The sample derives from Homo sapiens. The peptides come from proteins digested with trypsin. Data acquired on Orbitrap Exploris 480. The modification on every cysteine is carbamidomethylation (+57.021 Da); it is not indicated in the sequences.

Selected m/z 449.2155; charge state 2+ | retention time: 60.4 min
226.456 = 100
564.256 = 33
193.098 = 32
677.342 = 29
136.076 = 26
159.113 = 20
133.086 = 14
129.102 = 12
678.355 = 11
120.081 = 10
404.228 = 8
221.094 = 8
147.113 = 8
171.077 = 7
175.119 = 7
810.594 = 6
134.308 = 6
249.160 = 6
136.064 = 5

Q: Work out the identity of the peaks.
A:
* 175.12 = y1 +R
* 404.23 = y3 +QT
* 564.26 = y4 +C
* 677.34 = y5 +I
* 221.09 = b2 +GY
* 193.10 = a2
* 136.08 = Imm-Y

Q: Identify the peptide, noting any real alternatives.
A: GYICQTR
How sure: almost certain
Also possible: none in contention

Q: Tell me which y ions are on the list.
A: y1, y3, y4 and y5.

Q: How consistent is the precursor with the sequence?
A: m/z (calc) = 449.2160; error = -1.1 ppm.

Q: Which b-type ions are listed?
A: b2.